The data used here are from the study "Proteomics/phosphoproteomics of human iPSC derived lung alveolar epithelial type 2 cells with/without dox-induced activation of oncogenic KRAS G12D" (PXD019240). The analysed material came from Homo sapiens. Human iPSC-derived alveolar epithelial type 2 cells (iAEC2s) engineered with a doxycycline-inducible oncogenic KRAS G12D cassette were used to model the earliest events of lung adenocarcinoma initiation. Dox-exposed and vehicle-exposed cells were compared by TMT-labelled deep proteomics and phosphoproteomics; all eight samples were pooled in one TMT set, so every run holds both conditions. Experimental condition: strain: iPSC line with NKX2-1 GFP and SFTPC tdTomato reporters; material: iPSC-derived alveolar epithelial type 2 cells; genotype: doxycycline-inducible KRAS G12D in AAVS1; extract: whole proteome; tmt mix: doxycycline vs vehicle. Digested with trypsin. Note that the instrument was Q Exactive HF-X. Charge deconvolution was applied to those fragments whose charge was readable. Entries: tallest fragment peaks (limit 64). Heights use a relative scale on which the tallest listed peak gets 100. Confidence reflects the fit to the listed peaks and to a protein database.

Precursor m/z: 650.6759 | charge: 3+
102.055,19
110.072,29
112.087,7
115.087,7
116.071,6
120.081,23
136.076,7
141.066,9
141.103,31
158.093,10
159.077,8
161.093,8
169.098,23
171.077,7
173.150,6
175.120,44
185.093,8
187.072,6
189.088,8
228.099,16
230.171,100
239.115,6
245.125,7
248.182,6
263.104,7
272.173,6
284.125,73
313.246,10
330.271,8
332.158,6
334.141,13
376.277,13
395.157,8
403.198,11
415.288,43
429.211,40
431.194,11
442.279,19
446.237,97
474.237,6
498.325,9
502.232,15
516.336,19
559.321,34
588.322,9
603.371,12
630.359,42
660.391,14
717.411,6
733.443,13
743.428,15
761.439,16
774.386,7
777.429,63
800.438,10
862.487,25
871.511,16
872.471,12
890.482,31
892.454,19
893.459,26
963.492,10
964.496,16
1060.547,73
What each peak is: 175.120 is y1 | 446.237 is y4 | 559.321 is y5 | 630.359 is y6 | 777.429 is y7 | 892.454 is y8 | 963.492 is y9 | 1060.547 is y10 | 415.288 is b2 | 516.336 is b3 | 603.371 is b4 | 660.391 is b5 | 761.439 is b6 | 890.482 is b7 | 158.093 is y1-NH3 | 245.125 is y2-NH3 | 332.158 is y3-NH3 | 429.211 is y4-NH3 | 498.325 is b3-H2O | 743.428 is b6-H2O | 872.471 is b7-H2O | 733.443 is a6 | 862.487 is a7 | 141.066 is internal-GT-H2O | 141.103 is internal-PA-CO | 159.077 is internal-GT | 161.093 is internal-TS-CO | 169.098 is internal-PA | 171.077 is internal-TS-H2O | 185.093 is internal-PS | 187.072 is internal-AD | 189.088 is internal-TS | 263.104 is internal-DF | 284.125 is internal-PAD | 334.141 is internal-ADF | 431.194 is internal-PADF | 502.232 is internal-PADFA | 102.055 is Imm-E | 112.087 is Imm-R-NH3 | 120.081 is Imm-F | 230.171 is tag ion
Top hit: GK[+229.1629]TSGTEPADFALPSSR (prob. 0.99)
Modifications: a TMT 6/10/11-plex tag on K2; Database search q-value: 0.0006; Protein match: TP53-binding protein 1 (TP53BP1, Q12888); Protein's organism: Homo sapiens; Measured neutral mass: 1949.006 Da; Stretches of unproven order: G1-K2, P14-S16